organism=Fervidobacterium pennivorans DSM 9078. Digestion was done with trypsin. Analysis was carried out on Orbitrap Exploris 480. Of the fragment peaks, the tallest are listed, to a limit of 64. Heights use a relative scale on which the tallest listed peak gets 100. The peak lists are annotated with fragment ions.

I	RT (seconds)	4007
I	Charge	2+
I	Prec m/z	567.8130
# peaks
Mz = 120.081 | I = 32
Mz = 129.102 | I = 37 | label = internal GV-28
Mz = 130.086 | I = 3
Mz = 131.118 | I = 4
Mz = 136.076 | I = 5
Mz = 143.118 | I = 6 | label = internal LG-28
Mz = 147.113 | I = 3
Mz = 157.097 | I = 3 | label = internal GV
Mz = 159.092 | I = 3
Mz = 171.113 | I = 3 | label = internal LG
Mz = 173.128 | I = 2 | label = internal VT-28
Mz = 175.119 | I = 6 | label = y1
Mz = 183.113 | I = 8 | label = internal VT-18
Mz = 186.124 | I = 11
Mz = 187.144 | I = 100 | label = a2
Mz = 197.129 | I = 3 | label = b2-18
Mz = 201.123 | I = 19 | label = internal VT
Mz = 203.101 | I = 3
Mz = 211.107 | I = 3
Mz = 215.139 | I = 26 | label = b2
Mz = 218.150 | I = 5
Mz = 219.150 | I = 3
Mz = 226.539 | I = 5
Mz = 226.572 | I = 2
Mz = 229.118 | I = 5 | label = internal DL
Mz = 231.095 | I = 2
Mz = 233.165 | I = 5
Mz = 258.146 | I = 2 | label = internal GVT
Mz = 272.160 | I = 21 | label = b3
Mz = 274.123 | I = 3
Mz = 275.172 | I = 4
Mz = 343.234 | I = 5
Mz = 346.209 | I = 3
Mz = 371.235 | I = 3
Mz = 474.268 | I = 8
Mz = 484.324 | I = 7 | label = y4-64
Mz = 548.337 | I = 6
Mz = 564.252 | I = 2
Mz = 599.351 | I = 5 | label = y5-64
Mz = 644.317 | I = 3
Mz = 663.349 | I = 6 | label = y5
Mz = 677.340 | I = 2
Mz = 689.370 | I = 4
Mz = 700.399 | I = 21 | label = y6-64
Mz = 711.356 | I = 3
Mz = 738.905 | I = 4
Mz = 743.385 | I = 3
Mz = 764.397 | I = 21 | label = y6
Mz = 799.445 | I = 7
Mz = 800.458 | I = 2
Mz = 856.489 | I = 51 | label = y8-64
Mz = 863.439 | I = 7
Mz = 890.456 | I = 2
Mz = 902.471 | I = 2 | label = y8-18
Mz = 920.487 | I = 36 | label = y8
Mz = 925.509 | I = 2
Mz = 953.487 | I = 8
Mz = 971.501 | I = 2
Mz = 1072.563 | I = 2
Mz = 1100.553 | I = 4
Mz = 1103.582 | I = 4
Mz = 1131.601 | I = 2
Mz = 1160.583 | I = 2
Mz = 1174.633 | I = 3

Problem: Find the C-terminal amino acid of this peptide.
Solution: Residue: arginine (R).

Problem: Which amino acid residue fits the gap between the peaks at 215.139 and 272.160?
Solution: Spacing 57.021 -> glycine (G), residue mass 57.021.

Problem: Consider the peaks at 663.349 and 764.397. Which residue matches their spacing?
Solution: Between the peaks lies a gap of 101.048, matching threonine (T), for which the residue mass is 101.048.

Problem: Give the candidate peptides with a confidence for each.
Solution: TLGVTDLIM[Oxidation]R
Conf.: near certain, 99%
Lower-ranked matches: none close

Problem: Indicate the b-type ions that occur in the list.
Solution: b2 and b3.